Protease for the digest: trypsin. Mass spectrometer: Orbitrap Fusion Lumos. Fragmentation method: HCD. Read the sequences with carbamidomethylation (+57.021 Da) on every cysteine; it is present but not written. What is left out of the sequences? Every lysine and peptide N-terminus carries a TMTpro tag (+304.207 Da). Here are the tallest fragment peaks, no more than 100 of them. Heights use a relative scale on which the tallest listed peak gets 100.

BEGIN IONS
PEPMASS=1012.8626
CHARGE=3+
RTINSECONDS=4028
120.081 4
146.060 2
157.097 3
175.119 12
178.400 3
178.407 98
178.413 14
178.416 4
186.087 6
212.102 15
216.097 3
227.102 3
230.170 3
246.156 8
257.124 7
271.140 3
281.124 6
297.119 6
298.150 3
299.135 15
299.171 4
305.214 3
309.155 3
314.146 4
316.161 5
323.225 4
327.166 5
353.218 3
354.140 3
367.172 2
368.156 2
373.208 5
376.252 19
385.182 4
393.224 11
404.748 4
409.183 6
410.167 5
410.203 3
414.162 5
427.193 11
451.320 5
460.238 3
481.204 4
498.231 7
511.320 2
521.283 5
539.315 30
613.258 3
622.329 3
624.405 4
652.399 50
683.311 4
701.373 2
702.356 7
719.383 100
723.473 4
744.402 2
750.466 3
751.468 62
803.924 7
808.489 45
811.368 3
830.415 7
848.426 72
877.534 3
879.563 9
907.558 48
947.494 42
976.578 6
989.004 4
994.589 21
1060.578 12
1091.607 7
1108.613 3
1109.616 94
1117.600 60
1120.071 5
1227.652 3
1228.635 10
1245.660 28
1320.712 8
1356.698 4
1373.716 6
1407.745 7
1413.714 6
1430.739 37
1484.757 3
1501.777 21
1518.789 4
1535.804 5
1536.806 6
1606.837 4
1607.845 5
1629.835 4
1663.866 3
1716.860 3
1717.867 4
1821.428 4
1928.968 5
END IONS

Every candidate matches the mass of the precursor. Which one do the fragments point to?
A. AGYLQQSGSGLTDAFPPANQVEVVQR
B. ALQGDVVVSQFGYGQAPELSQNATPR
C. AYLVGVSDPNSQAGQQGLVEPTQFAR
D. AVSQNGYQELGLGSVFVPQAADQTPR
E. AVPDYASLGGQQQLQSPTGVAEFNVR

C - AYLVGVSDPNSQAGQQGLVEPTQFAR.

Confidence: 99%
Peak identities:
mz,ion
175.12,y1
246.16,y2
393.22,y3
521.28,y4
622.33,y5
719.38,y6
848.43,y7
947.49,y8
1060.58,y9
1117.60,y10
1245.66,y11
1373.72,y12
1430.74,y13
1501.78,y14
1629.84,y15
1716.86,y16
376.25,b1
539.32,b2
652.40,b3
751.47,b4
808.49,b5
907.56,b6
994.59,b7
1109.62,b8
1320.71,b10
1407.75,b11
1535.80,b12
1606.84,b13
1663.87,b14
701.37,y6-H2O
702.36,y6-NH3
830.42,y7-H2O
1227.65,y11-H2O
1228.64,y11-NH3
1356.70,y12-NH3
1413.71,y13-NH3
1484.76,y14-NH3
976.58,b7-H2O
1091.61,b8-H2O
1518.79,b12-NH3
511.32,a2
624.41,a3
723.47,a4
879.56,a6
157.10,int. VG
186.09,int. GQ
212.10,int. PN
216.10,int. SQ
227.10,int. EP
257.12,int. QQ
281.12,int. PNS-H2O
299.14,int. PNS
299.17,int. QGL
309.16,int. PTQ-H2O
314.15,int. GQQ
327.17,int. PTQ
385.18,int. QAGQ
414.16,int. SDPN
427.19,int. PNSQ
498.23,int. PNSQA
120.08,imm F
305.21,intact tag
1536.81,b12 M+1
1607.85,b13 M+1
1717.87,y16 M+1